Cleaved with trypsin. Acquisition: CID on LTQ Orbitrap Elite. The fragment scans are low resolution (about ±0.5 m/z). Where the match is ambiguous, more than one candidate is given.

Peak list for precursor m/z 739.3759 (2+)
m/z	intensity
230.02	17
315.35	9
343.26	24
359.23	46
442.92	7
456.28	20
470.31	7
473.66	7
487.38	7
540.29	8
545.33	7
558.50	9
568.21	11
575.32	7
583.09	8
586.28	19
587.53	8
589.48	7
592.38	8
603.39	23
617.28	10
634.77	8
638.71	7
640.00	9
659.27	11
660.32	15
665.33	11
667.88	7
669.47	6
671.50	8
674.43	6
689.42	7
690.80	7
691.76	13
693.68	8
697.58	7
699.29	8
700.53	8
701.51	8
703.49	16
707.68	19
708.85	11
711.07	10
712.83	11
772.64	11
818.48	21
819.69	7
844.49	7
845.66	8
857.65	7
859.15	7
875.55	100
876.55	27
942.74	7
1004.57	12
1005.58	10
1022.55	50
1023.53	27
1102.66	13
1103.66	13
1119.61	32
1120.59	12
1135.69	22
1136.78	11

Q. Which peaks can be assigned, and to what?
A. 359.23 is y3 +PSR; 487.38 is y4 +Q; 818.48 is y7 +SPF; 875.55 is y8 +G; 1022.55 is y9 +F; 1135.69 is y10 +L; 230.02 is b2 +DN; 343.26 is b3 +I; 456.28 is b4 +L; 603.39 is b5 +F; 660.32 is b6 +G; 844.49 is b8 +SP; 1119.61 is b10 +FQ; 470.31 is y4-NH3; 617.28 is y5-NH3; 1004.57 is y9-H2O; 586.28 is b5-NH3; 1102.66 is b10-NH3; 315.35 is a3; 575.32 is a5; 876.55 is y8 M+1; 1023.53 is y9 M+1; 1120.59 is b10 M+1; 1136.78 is y10 M+1

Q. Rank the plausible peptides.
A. DNILFGSPFQPSR
Confidence in the match: 99%
Other possibilities: none